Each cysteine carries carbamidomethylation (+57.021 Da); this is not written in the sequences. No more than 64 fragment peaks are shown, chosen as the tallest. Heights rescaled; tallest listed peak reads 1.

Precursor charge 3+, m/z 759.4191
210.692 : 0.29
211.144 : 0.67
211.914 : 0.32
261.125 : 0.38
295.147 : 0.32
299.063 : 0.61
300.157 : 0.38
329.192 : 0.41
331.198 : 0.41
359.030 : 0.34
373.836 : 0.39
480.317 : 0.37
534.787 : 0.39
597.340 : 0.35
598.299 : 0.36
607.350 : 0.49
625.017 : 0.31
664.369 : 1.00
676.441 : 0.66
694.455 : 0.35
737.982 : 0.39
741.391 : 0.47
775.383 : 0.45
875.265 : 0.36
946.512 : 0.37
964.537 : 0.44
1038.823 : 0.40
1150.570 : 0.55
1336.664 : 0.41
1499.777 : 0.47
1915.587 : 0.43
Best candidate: PLGVILTFVSVDEELGPSIYK
Assignment confidence: 0.90
Modified residues: none | Formula: C107H170N22O32 | Theoretical neutral mass: 2275.2352 Da | Share of listed intensity explained: 42% | Source protein: Proteasome subunit alpha type-1 (SCL1, P21243) | Location: 136-156 | Taxon: Saccharomyces cerevisiae
Peak annotations: y6 at 664.37, b2 at 211.14, b7-H2O at 676.44, y10 at 1150.57, y5 at 607.35, b14 at 1499.78, y12 at 1336.66, int(ELG) at 300.16, b5 at 480.32, y17-H2O^2 at 946.51, b7 at 694.46

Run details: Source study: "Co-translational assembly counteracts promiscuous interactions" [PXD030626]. The sample was taken from Saccharomyces cerevisiae. The study asks whether structural motifs in yeast nucleoporins drive co-translational assembly of nuclear pore subcomplexes. Quantitative mass spectrometry of StrepII-tagged Nsp1 pull-downs compared complex composition between Nup57 wild-type and Nup57 mutant strains (alpha-beta domain deletion and CCS1 chimeras with Nup82). Conditions of this sample: material: affinity pull-down eluate. The protease used was trypsin. Spectra were acquired on Orbitrap Fusion Lumos. Fragment peaks have been charge-reduced to 1+ wherever their charge could be determined.